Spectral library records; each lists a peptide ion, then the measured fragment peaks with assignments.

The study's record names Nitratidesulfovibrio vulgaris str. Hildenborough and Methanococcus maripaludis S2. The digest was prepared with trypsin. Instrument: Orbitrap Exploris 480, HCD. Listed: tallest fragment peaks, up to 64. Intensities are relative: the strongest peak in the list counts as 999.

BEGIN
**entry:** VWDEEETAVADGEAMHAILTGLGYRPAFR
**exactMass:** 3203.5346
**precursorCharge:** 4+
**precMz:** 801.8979
102.0554 139 [imm. E]
110.0716 148 [imm. H]
115.0873 104
120.0812 399 [imm. F]
127.0872 548
129.1028 420
136.0762 174 [imm. Y]
157.1348 113
159.0921 200 [imm. W]
175.1205 179 [y1]
187.0890 197
197.1299 92
245.0773 145 [DE internal]
258.1613 387 [a2]
259.0951 116 [EE internal]
284.1270 92
286.1570 419 [b2]
302.1171 93 [WD internal]
374.1229 171 [DEE internal]
401.1827 236 [b3]
431.1677 106
637.3575 150
654.0182 170 [y18^3]
655.3303 106
657.2336 142
659.2891 97
682.3970 95 [y12^2]
692.3591 90 [y19^3]
716.0385 346 [y20^3]
717.9230 139 [y13^2]
718.4258 177 [y13^2+i]
749.0593 237 [y21^3]
749.3941 375 [y21^3+i]
764.3773 147
772.7357 181 [y22^3]
773.0761 280 [y22^3+i]
773.4005 249
786.4526 202 [y14^2]
786.9489 228 [y14^2+i]
806.4252 160 [y23^3]
806.7491 238
826.4490 111
843.7627 113
846.9385 124
847.4206 101
849.4380 116 [y24^3]
851.9695 117 [y15^2]
852.4755 185 [y15^2+i]
887.4838 226 [y16^2]
896.4709 165
952.5139 108
955.5048 101
974.4791 143
980.5190 466 [y18^2]
1018.5020 143
1038.0424 423 [y19^2]
1073.5613 999 [y20^2]
1075.5709 183
1123.0902 480 [y21^2]
1124.5673 165
1158.6041 197 [y22^2]
1159.1072 409 [y22^2+i]
1209.1323 143 [y23^2]
1209.6228 259
END
Certainty: 0.99

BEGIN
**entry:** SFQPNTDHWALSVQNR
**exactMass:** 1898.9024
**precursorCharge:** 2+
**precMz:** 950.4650
101.0714 297 [imm. Q]
105.6188 78
110.0720 62 [imm. H]
129.1029 134
136.0762 219
175.1195 191 [y1]
207.1139 232 [a2]
233.0932 119
235.1091 152 [b2]
250.1197 971
278.1148 213
313.1533 54 [PNT internal]
347.1690 96
363.1699 78 [b3]
373.1570 82
417.2226 94 [y3]
428.1783 142 [PNTD internal]
447.2042 55
475.2653 83
516.2992 64
558.2355 139
565.2373 75 [PNTDH internal]
603.3250 233 [y5]
604.3207 77
626.3153 62
669.3342 89
671.3237 62
716.4113 172 [y6]
718.2946 109
760.3758 114 [y13-H2O^2]
769.3830 999 [y13^2]
787.4488 327 [y7]
788.4656 73
803.3800 101
811.8865 718
816.3902 75
824.4060 155 [y14-H2O^2]
824.9014 385 [y14-NH3^2]
865.4208 93
866.4119 53
893.4313 78
898.4271 54 [y15-NH3^2]
898.9167 60
927.3981 94 [b8]
932.5021 57
933.4490 119
935.4325 77
936.4528 59
941.4631 152 [precursor-H2O^2]
941.9479 328 [precursor-NH3^2]
952.4505 412
973.5253 326 [y8]
1065.5397 177
1110.5845 253 [y9]
1113.4801 70 [b9]
1193.6122 57
1225.6064 123 [y10]
1226.6304 58
1250.6167 159
1326.6613 64 [y11]
1337.6488 205
1537.7599 407 [y13]
1539.7939 59
1622.7677 489
END
Certainty: 0.99

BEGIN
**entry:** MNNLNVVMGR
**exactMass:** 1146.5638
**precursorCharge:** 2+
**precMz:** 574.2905
104.0531 418 [imm. M]
120.0811 35
129.1025 158
130.0870 33
141.1026 118
145.0981 28
147.1133 47
169.0973 93
175.1196 62 [y1]
187.1447 30
200.1404 66 [NL-CO internal]
201.0698 101
215.1150 30 [y2-NH3]
221.1288 36
226.1189 90
228.1349 49 [NL internal]
229.0649 112 [b2-NH3]
229.0942 91 [NN internal]
232.1405 130 [y2]
246.0913 361 [b2]
297.1926 77
313.1879 31 [NVV internal]
325.1498 29
342.1773 71 [NNL internal]
343.1080 103 [b3-NH3]
360.1341 276 [b3]
363.1811 231 [y3]
411.1699 72
428.1986 44
445.2237 70 [y4-NH3]
456.1982 42
462.2506 488 [y4]
472.2354 32
473.2194 45 [b4]
508.1883 40
509.3081 42
525.2119 30
526.3006 27
553.2059 46
557.2662 51
561.3190 360 [y5]
565.7917 31
570.2371 44 [b5-NH3]
641.3080 33
652.2775 28
658.3338 71 [y6-NH3]
669.3026 33 [b6-NH3]
675.3621 999 [y6]
685.3469 69
686.3320 88 [b6]
737.4250 34
788.4451 375 [y7]
798.4338 41
815.4715 36
824.4536 179
885.4664 74 [y8-NH3]
902.4908 569 [y8]
913.4553 28
923.5085 27
980.5439 279
999.5042 100 [y9-NH3]
1016.5338 212 [y9]
1027.4990 198
1051.5785 206
END
Certainty: 0.99